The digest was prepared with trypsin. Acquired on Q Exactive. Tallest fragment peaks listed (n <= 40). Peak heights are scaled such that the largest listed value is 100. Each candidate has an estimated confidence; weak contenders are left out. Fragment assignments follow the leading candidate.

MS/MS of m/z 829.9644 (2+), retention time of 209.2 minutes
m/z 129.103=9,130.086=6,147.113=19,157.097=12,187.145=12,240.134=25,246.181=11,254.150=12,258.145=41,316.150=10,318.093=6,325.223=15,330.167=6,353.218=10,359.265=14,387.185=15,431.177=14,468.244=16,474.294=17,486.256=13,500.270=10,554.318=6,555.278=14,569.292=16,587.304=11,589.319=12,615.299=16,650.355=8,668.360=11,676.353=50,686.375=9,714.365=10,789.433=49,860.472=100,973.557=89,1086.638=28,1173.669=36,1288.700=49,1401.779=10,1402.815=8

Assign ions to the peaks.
[(147.113, "y1"), (246.181, "y2"), (359.265, "y3"), (474.294, "y4"), (589.319, "y5"), (676.353, "y6"), (789.433, "y7"), (860.472, "y8"), (973.557, "y9"), (1086.638, "y10"), (1173.669, "y11"), (1288.700, "y12"), (1401.779, "y13"), (157.097, "b2"), (258.145, "b3"), (486.256, "b5"), (686.375, "b7"), (130.086, "y1-NH3"), (240.134, "b3-H2O"), (353.218, "b4-H2O"), (468.244, "b5-H2O"), (555.278, "b6-H2O"), (668.360, "b7-H2O"), (129.103, "a2"), (316.150, "internal LDS"), (318.093, "internal SDD"), (330.167, "internal TLD"), (387.185, "internal GTLD"), (431.177, "internal LSDD")]

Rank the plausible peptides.
VGTLDSLLALSDDLVK
Match confidence: 0.99
Other possibilities: none in contention

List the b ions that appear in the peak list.
b2, b3, b5 and b7.